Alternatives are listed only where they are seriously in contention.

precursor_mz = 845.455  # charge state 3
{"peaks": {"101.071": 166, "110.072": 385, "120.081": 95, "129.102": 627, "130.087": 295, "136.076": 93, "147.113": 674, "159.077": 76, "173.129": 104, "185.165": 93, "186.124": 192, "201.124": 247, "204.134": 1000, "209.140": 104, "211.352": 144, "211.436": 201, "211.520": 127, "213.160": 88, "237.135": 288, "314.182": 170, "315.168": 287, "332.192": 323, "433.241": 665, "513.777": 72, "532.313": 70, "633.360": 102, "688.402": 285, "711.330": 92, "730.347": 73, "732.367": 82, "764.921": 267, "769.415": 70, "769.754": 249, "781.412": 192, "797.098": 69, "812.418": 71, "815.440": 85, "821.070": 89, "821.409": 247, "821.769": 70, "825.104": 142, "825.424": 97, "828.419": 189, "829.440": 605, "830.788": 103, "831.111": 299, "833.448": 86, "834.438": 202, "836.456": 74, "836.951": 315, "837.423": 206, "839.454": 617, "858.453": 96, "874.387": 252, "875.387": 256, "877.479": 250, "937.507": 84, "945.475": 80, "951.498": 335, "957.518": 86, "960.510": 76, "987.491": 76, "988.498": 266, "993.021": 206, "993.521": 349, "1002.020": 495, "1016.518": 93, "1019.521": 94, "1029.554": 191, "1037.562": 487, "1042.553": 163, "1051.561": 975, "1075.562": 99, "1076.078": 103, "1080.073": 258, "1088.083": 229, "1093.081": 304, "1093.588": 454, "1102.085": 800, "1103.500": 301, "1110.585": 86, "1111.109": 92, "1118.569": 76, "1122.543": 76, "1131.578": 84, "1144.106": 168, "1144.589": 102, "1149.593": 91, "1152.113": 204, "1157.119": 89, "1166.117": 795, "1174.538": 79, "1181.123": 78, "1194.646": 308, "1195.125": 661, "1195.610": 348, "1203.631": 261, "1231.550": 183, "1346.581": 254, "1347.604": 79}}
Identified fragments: {"147.11": "y1 +K", "204.13": "y2 +G", "332.19": "y3 +Q", "433.24": "y4 +T", "532.31": "y5 +V", "633.36": "y6 +T", "877.48": "y8 +PF", "1075.56": "y19²⁺", "769.42": "y20³⁺ +R", "858.45": "b7", "957.52": "b8 +V", "1131.58": "b10 +SS", "764.92": "b13²⁺ +LQR", "829.44": "b14²⁺ +E", "951.50": "b16²⁺ +PF", "1002.02": "b17²⁺ +T", "1051.56": "b18²⁺ +V", "1102.09": "b19²⁺ +T", "1166.12": "b20²⁺ +Q", "129.10": "y1-H2O", "130.09": "y1-NH3", "186.12": "y2-H2O", "314.18": "y3-H2O", "315.17": "y3-NH3", "988.50": "y9-H2O", "513.78": "b9-H2O²⁺", "993.02": "b17-H2O²⁺", "993.52": "b17-NH3²⁺", "1042.55": "b18-H2O²⁺", "1093.08": "b19-H2O²⁺", "1093.59": "b19-NH3²⁺", "1157.12": "b20-H2O²⁺", "201.12": "a2", "839.45": "parent-H2O³⁺", "101.07": "immonium Q", "120.08": "immonium F"}
Peptide candidates:
* VERLTMQVSSLQREPFTVTQGK | 0.99
PTMs: none
Calculated monoisotopic mass: 2533.3323 Da
Explained intensity: 54%
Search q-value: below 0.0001
Protein's organism: Mus musculus

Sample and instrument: The specimen is from Mus musculus. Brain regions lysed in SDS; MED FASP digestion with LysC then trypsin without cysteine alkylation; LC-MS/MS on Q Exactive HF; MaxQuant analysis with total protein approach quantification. Conditions of this sample: strain: C57BL/10J; extract: SDS lysate, MED FASP LysC and trypsin digest. Peptides were generated by digestion with trypsin. Acquisition details: instrument Q Exactive HF, fragmentation HCD.